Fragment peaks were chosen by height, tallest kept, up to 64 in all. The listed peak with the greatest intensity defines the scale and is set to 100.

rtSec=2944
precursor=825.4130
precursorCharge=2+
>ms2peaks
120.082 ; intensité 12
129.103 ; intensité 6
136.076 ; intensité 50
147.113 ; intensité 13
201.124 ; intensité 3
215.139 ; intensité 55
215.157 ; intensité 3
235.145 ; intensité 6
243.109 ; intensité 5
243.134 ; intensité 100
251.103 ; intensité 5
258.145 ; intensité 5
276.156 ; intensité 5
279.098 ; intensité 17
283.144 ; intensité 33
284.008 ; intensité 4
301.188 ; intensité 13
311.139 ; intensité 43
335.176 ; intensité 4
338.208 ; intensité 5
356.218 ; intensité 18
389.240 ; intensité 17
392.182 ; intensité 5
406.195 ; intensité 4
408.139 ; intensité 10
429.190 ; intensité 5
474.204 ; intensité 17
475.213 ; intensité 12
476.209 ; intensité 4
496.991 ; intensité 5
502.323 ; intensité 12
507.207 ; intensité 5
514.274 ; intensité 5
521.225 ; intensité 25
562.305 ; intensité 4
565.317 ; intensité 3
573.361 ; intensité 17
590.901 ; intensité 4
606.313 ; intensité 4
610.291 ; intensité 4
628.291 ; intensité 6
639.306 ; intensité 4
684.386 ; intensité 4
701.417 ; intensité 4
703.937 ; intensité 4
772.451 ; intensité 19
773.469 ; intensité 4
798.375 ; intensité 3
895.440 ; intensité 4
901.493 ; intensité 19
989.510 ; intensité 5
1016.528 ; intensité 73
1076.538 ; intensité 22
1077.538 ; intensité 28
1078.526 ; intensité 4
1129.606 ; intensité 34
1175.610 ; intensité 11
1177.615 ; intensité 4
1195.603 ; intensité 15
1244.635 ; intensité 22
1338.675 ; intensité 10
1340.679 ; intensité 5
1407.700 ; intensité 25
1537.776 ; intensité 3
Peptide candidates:
- LEYDIDEAQALLEK | probable
Modified residues: none; Molecular formula: C73H116N16O27; Theoretical neutral mass: 1648.8196 Da; Error: -4.9 ppm; Share of listed intensity explained: 64%; Bonds covered: 12 of 13; From protein: Prefoldin subunit 3 (VBP1, P61758); Observed mass: 1648.811 Da; Residues the ladder does not order: L1-E2
Identified fragments:
mz,ion
129.103,y1-H2O
136.076,immonium Y
147.113,y1
215.139,a2
243.134,b2
251.103,internal YD-CO
258.145,y2-H2O
276.156,y2
279.098,internal YD
338.208,internal LLE-H2O
356.218,internal LLE
389.240,y3
392.182,internal YDI
406.195,b3
408.139,internal EYD
502.323,y4
507.207,internal YDID
521.225,b4
565.317,y10++
573.361,y5
684.386,y6-NH3
701.417,y6
772.451,y7
901.493,y8
1016.528,y9
1129.606,y10
1244.635,y11
1407.700,y12

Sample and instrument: Sample: Homo sapiens. Fragmentation used: HCD.